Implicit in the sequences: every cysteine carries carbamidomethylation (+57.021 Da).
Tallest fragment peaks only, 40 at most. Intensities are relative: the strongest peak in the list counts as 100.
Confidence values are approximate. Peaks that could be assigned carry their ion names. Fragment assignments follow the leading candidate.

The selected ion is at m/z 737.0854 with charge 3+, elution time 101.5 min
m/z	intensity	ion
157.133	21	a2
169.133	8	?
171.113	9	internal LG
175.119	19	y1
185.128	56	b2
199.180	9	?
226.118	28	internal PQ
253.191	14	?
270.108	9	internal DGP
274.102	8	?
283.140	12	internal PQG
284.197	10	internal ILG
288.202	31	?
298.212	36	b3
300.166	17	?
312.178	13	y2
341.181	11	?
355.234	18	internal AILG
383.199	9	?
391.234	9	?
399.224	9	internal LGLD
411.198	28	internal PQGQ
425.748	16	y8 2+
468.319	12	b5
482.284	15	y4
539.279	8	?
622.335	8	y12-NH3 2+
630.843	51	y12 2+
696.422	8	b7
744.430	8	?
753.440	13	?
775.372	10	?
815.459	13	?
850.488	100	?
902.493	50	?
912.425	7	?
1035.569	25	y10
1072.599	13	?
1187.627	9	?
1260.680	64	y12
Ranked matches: {"IAILGLDGPVPQGQPGTIAVHR": "99%"}
Mods: none
Share of listed intensity explained: 57%
Bond coverage: 10 of 21
Protein match: Benzoate-coenzyme A ligase, putative (SPO2069, Q5LRQ6)
Protein positions: 336-357
Protein's organism: Ruegeria pomeroyi
Probably co-isolated: LATDGISAEVIDLR, 2+, precursor 736.90. Ions: 288.202 -> y2 | 815.459 -> y7 | 902.493 -> y8 | 1072.599 -> y10 | 1187.627 -> y11

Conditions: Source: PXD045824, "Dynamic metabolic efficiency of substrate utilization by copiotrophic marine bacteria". Species in the dataset: Alteromonas macleodii and Ruegeria pomeroyi DSS-3. The sample: strain: DSS-3; material: cells; medium: acetate. Cleaved with trypsin. Instrument used: Orbitrap Fusion.